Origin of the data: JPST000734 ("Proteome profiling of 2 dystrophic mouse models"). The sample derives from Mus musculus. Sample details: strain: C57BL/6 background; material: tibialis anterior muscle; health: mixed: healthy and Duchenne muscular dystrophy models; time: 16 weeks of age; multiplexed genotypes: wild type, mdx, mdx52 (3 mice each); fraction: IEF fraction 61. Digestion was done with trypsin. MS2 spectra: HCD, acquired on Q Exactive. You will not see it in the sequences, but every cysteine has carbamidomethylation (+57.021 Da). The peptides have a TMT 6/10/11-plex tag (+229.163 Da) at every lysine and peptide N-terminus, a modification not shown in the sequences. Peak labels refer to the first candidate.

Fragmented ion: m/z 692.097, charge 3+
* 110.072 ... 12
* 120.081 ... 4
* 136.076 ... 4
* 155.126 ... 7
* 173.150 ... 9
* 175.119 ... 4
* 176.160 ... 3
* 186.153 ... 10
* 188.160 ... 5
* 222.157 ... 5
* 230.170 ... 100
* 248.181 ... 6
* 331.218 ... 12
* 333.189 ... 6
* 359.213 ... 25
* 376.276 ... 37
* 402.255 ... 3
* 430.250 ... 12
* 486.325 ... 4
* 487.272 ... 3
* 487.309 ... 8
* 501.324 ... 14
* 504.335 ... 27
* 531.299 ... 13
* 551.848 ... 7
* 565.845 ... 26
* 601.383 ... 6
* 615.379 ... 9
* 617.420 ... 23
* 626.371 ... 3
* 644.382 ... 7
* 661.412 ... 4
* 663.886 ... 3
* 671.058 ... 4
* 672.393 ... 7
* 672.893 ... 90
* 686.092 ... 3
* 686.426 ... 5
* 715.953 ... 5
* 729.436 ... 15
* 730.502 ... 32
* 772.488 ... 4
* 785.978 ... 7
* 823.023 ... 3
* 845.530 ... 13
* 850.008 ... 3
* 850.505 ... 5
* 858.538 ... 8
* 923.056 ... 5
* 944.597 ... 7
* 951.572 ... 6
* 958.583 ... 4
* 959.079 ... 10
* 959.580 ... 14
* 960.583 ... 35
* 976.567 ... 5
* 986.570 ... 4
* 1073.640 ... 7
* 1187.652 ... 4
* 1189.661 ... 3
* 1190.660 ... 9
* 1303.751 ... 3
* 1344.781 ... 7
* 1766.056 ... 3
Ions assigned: y1 +K = 376.276, y2 +Q = 504.335, y3 +L = 617.420, y4 +I = 730.502, y5 +D = 845.530, y6 +V = 944.597, y7 +E = 1073.640, y8(2+) +K = 715.953, y10(2+) +TL = 823.023, y11(2+) +A = 858.538, b1 +E = 359.213, b2 +A = 430.250, b3 +T = 531.299, b4 +L = 644.382, b5(2+) +K = 501.324, b6(2+) +E = 565.845, b7(2+) +V = 615.379, b8 +D = 1344.781, b8(2+) = 672.893, b9(2+) +I = 729.436, b10(2+) +L = 785.978, b11(2+) +Q = 850.008, y2-H2O = 486.325, y2-NH3 = 487.309, b4-H2O = 626.371, b8-H2O(2+) = 663.886, a1 = 331.218, a2 = 402.255, prec-H2O(3+) = 686.092, prec-NH3(3+) = 686.426, cleaved tag = 230.170, b11(2+) 13C = 850.505
Candidates, best first:
1. EATLKEVDILQK - confident
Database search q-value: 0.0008
Order not fixed by the main ion series: none